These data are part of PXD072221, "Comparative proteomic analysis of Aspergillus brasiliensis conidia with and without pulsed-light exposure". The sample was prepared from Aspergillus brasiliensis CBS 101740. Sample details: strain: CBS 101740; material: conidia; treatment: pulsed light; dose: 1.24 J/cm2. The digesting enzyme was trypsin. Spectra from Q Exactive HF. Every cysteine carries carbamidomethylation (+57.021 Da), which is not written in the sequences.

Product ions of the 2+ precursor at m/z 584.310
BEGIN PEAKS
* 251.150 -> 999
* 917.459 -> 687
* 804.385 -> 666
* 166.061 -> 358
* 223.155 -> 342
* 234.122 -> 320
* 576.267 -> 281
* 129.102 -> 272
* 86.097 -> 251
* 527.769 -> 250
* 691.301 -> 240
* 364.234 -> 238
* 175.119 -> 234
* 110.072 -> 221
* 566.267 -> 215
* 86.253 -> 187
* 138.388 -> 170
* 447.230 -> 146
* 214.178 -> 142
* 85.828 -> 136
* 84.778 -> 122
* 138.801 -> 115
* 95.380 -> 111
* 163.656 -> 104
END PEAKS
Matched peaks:
175.119 → y1
447.230 → y4
576.267 → y5
691.301 → y6
804.385 → y7
917.459 → y8
527.769 → y9 2+
251.150 → b2
364.234 → b3
223.155 → a2
86.097 → imm. L/I
110.072 → imm. H
Sequence: LHIIDEANSR (0.99)
Modified residues: none; Elemental formula: C49H82N16O17; Matched intensity: 67%; Bonds covered: 7 of 9; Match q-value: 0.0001; Source protein: Uncharacterized protein (ASPBRDRAFT_256920, A0A1L9V2R8); Protein's organism: Aspergillus brasiliensis; Observed mass: 1166.605 Da